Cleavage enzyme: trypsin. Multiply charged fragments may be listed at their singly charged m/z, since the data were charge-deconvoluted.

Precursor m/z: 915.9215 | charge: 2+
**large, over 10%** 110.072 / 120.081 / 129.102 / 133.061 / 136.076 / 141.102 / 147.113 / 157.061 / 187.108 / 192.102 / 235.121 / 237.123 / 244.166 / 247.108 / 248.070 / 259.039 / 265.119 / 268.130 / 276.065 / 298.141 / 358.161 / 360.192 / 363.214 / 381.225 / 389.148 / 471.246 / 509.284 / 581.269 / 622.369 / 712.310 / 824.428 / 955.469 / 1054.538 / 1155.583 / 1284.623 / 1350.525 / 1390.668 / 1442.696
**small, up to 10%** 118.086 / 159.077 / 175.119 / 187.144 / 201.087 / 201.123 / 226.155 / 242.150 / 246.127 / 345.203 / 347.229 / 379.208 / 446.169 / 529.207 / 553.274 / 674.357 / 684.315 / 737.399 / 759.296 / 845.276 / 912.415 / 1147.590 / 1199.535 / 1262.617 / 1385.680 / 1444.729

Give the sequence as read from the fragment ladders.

The neutral mass is 1829.828 Da for the 2+ precursor at m/z 915.9215.

y series | from C-terminus | start H2O + H+ (19.018):
y1 147.113: +128.095 = K
y2 244.166: +97.053 = P
y3 381.225: +137.059 = H
y4 509.284: +128.059 = Q
y5 622.369: +113.085 = L/I
y6 737.399: +115.030 = D
y7 824.428: +87.029 = S
y8 955.469: +131.041 = M
y9 1054.538: +99.069 = V
y10 1155.583: +101.045 = T
y11 1284.623: +129.040 = E
y12 1385.680: +101.057 = T
y13 1442.696: +57.016 = G
Step from the last y ion to MH+: 388.14 = an open gap

b ladder from the N-terminus, baseline proton = 1.007:
b2 276.065: +275.058 = perhaps C(+57.02) + D (order unknown)
b3 389.148: +113.083 = L/I
b4 446.169: +57.021 = G

These steps get as far as {275.058}LGTETVMSDLQHPK, leaving the gaps open. L = Leu or Ile.

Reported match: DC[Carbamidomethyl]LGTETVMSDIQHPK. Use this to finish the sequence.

275.058 Da is DC[Carbamidomethyl], whose residues add up to 275.058.
The peptide's calculated mass is 1829.829 Da.

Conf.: confident, 99%
Labelled peaks:
147.113	y1
244.166	y2
381.225	y3
509.284	y4
622.369	y5
737.399	y6
824.428	y7
955.469	y8
1054.538	y9
1155.583	y10
1284.623	y11
1385.680	y12
1442.696	y13
276.065	b2
389.148	b3
446.169	b4
129.102	y1-18
226.155	y2-18
363.214	y3-18
529.207	b5-18
759.296	b7-18
248.070	a2
159.077	internal-GT
201.123	internal-TV
235.121	internal-HP
242.150	internal-IQ
379.208	internal-IQH
110.072	imm(H)